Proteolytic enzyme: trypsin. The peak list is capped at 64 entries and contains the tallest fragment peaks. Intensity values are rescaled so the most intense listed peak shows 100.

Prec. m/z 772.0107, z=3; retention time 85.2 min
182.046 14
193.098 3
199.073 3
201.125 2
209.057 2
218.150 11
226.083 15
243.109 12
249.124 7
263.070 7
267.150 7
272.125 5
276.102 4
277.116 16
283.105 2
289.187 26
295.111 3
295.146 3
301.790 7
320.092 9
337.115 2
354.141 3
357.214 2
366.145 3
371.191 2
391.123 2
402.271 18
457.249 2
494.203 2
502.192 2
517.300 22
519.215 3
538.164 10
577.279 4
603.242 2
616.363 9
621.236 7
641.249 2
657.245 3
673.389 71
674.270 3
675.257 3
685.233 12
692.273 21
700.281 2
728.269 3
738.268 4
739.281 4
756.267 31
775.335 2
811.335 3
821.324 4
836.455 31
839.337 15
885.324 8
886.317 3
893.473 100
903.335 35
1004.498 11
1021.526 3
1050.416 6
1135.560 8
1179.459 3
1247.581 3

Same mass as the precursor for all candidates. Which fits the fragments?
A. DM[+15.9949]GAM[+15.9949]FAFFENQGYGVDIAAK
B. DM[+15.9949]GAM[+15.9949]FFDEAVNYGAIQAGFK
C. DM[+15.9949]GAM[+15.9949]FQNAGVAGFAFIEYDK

Chosen: A (DM[+15.9949]GAM[+15.9949]FAFFENQGYGVDIAAK). A count of matched b and y ions gives 19 for A, 5 for B and 5 for C.

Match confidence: 0.99
Peak identities: 199.07 -> b2-CH4SO, 201.13 -> y2-NH3, 218.15 -> y2, 243.11 -> internal NQ, 249.12 -> internal FE-CO, 263.07 -> b2, 267.15 -> internal FF-CO, 272.13 -> internal GVD, 276.10 -> internal M[+15.9949]GA, 277.12 -> internal FE, 289.19 -> y3, 295.11 -> internal M[+15.9949]F, 295.15 -> internal FF, 320.09 -> b3, 371.19 -> internal DIAA, 391.12 -> b4, 402.27 -> y4, 517.30 -> y5, 538.16 -> b5, 616.36 -> y6, 621.24 -> b6-CH4SO, 673.39 -> y7, 685.23 -> b6, 692.27 -> b7-CH4SO, 738.27 -> b7-H2O, 756.27 -> b7, 836.46 -> y8, 839.34 -> b8-CH4SO, 885.32 -> b8-H2O, 893.47 -> y9, 903.34 -> b8, 1004.50 -> y10-NH3, 1021.53 -> y10, 1050.42 -> b9, 1135.56 -> y11, 1179.46 -> b10, 1247.58 -> y12-NH3